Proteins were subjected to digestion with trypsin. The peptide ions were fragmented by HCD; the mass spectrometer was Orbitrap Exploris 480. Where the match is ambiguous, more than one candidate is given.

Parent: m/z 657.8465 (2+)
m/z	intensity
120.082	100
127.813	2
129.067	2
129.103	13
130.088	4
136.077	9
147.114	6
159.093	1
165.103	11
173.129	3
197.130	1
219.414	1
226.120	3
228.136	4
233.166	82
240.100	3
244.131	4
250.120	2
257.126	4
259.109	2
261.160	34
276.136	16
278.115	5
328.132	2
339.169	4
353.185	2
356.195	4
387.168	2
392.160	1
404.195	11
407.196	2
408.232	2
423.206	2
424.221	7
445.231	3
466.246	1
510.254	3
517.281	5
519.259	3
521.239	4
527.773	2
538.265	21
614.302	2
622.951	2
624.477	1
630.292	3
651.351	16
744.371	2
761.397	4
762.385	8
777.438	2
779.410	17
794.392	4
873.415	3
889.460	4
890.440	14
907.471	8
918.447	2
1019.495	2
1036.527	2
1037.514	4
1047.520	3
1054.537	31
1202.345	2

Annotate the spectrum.
147.114 is y1 +K; 424.221 is y3 +YN; 538.265 is y4 +N; 651.351 is y5 +I; 779.410 is y6 +Q; 907.471 is y7 +Q; 527.773 is y8^2+ +F; 261.160 is b2 +FI; 408.232 is b3 +F; 777.438 is b6 +QQI; 1054.537 is b8 +NY; 129.103 is y1-H2O; 130.088 is y1-NH3; 244.131 is y2-NH3; 407.196 is y3-NH3; 521.239 is y4-NH3; 762.385 is y6-NH3; 890.440 is y7-NH3; 519.259 is b4-NH3; 1036.527 is b8-H2O; 1037.514 is b8-NH3; 233.166 is a2; 228.136 is int IN; 250.120 is int NY-CO; 257.126 is int QQ; 276.136 is int FQ; 278.115 is int NY; 356.195 is int QIN; 392.160 is int NYN; 404.195 is int FQQ; 517.281 is int IFQQ; 120.082 is imm F; 136.077 is imm Y

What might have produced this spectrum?
1. FIFQQINYNK, very high